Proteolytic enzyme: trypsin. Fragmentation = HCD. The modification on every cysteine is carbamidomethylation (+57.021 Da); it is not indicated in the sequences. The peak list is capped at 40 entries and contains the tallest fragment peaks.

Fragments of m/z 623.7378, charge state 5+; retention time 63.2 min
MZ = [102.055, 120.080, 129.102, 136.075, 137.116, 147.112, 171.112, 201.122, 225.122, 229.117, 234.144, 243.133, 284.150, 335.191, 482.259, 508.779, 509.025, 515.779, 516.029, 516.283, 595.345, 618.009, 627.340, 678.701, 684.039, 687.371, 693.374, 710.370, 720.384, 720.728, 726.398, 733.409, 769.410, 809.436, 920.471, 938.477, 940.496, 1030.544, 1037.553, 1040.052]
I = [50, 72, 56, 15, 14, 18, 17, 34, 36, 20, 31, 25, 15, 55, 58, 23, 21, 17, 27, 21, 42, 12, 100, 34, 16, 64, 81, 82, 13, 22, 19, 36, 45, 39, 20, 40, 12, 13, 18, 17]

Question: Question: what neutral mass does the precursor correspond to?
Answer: 3113.653 Da, found by subtracting 1.00728 from the m/z and multiplying the difference by 5.

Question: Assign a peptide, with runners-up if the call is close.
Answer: [+42.0106]-SILKIHAREIFDSRGNPTVEVDLFTSK
Estimated confidence: very strong, 99%
Other possibilities: none

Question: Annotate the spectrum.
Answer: a1+ (102.055), immonium F (120.080), y1-H2O+ (129.102), y1+ (147.112), int. TV (201.122), b2-H2O+ (225.122), int. VE (229.117), y2+ (234.144), b2+ (243.133), y3+ (335.191), y4+ (482.259), y5+ (595.345), b16+++ (627.340), b18+++ (693.374), y6+ (710.370), b19+++ (726.398), b12++ (733.409), b20+++ (769.410), y7+ (809.436), y8+ (938.477), b18-H2O++ (1030.544), y9+ (1037.553)

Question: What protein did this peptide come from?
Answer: Alpha-enolase (ENO1, P06733), residues 2 to 28.